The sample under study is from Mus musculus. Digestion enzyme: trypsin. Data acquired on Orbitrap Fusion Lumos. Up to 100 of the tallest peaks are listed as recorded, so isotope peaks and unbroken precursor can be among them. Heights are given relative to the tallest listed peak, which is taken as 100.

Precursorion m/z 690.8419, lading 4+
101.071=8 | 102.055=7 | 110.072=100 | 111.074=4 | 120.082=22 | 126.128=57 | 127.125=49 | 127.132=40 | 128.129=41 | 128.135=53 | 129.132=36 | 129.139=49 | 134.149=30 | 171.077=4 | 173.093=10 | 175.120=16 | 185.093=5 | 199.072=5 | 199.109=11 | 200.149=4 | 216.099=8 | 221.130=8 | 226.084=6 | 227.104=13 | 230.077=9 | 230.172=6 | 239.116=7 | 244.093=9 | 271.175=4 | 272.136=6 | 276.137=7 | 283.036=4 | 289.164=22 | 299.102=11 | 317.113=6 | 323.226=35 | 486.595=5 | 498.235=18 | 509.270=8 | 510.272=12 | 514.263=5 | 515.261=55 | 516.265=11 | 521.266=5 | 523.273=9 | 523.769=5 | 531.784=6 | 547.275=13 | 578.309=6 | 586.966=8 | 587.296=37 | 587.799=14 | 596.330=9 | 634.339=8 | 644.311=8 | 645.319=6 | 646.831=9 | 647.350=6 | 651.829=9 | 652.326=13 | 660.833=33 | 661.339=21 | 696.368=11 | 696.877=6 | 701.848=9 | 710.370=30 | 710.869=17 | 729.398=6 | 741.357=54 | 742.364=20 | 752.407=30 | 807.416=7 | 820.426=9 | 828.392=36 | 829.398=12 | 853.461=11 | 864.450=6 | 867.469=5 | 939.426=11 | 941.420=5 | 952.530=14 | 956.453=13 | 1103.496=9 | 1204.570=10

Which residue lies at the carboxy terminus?
Arginine, written R.

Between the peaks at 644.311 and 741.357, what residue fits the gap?
gap=97.046; residue=proline (P); residue mass=97.053

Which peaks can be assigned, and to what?
* 175.120 = y1+ +R
* 289.164 = y2+ +N
* 515.261 = y4+ +PE
* 644.311 = y5+ +E
* 741.357 = y6+ +P
* 828.392 = y7+ +S
* 956.453 = y8+ +Q
* 1204.570 = y10+ +TF
* 807.416 = b5+
* 523.273 = b7++ +TH
* 587.296 = b8++ +Q
* 660.833 = b9++ +F
* 710.370 = b10++ +V
* 272.136 = y2-NH3+
* 498.235 = y4-NH3+
* 939.426 = y8-NH3+
* 514.263 = b7-H2O++
* 651.829 = b9-H2O++
* 652.326 = b9-NH3++
* 701.848 = b10-NH3++
* 820.426 = b12-H2O++
* 173.093 = AT internal
* 185.093 = SP internal
* 199.109 = PE-CO internal
* 216.099 = QS internal
* 226.084 = EN-H2O internal
* 227.104 = PE internal
* 239.116 = TH internal
* 244.093 = EN internal
* 276.137 = QF internal
* 101.071 = imm. Q
* 102.055 = imm. E
* 110.072 = imm. H
* 120.082 = imm. F
* 126.128 = reporter
* 127.125 = reporter
* 127.132 = reporter
* 128.129 = reporter
* 128.135 = reporter
* 129.132 = reporter
* 129.139 = reporter
* 134.149 = reporter
* 111.074 = imm. H isotope
* 516.265 = y4+ isotope
* 587.799 = b8++ isotope
* 645.319 = y5+ isotope
* 661.339 = b9++ isotope
* 710.869 = b10++ isotope
* 742.364 = y6+ isotope
* 829.398 = y7+ isotope

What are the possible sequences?
[TMTpro]-NETSATHQFVHTFQSPEPENR, confident

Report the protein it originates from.
G-protein coupled receptor-associated protein LMBRD2 (Lmbrd2, Q8C561), residues 343 to 363.